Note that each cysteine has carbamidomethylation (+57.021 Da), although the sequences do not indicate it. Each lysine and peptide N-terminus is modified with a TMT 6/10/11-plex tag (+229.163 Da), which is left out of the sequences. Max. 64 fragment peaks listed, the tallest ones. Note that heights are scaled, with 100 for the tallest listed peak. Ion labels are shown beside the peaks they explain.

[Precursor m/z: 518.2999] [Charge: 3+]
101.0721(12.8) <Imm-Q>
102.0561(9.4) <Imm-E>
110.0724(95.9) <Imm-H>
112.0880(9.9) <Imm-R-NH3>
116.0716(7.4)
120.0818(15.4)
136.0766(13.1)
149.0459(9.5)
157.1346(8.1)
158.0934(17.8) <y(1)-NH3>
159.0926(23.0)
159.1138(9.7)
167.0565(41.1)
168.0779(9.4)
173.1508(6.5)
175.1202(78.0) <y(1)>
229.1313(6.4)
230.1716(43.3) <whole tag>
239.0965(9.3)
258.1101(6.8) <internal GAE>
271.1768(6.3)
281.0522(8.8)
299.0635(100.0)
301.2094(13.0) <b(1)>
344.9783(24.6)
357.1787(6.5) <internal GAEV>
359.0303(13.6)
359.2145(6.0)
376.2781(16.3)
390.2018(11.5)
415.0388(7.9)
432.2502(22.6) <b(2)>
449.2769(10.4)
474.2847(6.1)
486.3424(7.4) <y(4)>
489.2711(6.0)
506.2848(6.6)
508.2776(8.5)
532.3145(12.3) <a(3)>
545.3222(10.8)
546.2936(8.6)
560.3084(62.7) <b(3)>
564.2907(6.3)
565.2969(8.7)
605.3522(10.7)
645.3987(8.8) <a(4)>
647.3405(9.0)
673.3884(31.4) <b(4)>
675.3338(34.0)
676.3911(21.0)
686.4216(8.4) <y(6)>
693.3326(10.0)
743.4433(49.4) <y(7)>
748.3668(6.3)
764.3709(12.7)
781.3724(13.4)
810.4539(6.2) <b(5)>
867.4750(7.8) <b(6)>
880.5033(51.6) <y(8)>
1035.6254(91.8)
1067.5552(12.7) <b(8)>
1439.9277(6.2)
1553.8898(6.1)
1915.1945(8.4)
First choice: AMQIHGAEVLVR (secure, 99%)
Modifications: only the fixed ones
Monoisotopic mass: 1551.8758 Da
Protein: DUF1330 domain-containing protein (H16_A1187, Q0KCE3)
Location: 28-39

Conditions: Derived from Cupriavidus necator H16. Conditions of this sample: strain: H16; material: cells. Peptides were produced with trypsin as the protease. Instrument: Q Exactive. Fragment peaks have been charge-reduced to 1+ wherever their charge could be determined.